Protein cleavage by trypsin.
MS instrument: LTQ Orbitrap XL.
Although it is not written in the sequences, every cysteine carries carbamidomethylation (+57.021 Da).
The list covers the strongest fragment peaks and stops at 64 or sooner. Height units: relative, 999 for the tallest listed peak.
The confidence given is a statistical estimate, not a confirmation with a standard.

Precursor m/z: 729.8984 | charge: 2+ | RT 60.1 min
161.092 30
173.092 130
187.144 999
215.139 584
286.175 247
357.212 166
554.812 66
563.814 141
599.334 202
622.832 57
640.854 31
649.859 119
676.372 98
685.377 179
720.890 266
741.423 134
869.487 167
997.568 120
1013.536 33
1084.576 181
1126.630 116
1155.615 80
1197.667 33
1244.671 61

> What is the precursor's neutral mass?
The value is 1457.782 Da, the product of (m/z − 1.00728) and 2.

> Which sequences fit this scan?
{"TLAAIRDQKEATAA": 0.99}

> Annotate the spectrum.
161.092 y2, 1244.671 y12, 622.832 y12++, 215.139 b2, 286.175 b3, 357.212 b4, 741.423 b7, 869.487 b8, 997.568 b9, 1126.630 b10, 563.814 b10++, 1197.667 b11, 599.334 b11++, 649.859 b12++, 685.377 b13++, 1084.576 y10-H2O, 1155.615 y11-H2O, 554.812 b10-H2O++, 640.854 b12-H2O++, 676.372 b13-H2O++, 187.144 a2, 720.890 parent-H2O++, 173.092 internal-AT

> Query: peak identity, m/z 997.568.
The ion at m/z 997.568 is b9, corresponding to the first 9 residues (TLAAIRDQK), charge 1+.

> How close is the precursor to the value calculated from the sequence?
Taking 729.8992 as the calculated m/z, the error equals -1.1 ppm.

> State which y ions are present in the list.
y2 and y12.